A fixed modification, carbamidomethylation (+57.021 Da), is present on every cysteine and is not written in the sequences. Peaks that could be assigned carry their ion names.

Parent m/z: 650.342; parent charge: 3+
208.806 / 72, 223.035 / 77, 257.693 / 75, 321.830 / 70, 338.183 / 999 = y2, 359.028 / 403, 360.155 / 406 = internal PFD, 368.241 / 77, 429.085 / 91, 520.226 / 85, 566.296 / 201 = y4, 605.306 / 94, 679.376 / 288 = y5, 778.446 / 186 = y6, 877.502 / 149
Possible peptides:
* NNNSIVAPFDVVLLDYR: good
Modifications: none
Elemental formula: C88H137N23O27
Calculated mass: 1948.0054 Da
Matched intensity: 64%
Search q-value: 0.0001
Protein: Putative signal transduction response regulator, receiver domain (NVIE_015260, A0A060HRE3)
Protein positions: 97-113
Organism: Nitrososphaera viennensis
Observed mass: 1948.004 Da
Stretches of unproven order: N1-V11, L14-D15, Y16-R17

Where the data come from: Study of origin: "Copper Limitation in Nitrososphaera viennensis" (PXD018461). The specimen is from Nitrososphaera viennensis EN76. Recorded for this sample: strain: EN76; material: cells; treatment: copper limitation (TETA chelator); time: 13 days; extract: TRIzol protein extract. The protein sample was treated with trypsin for digestion. The measurements were made on Q Exactive Plus. Where isotope peaks gave a fragment's charge, it was converted to its singly charged m/z.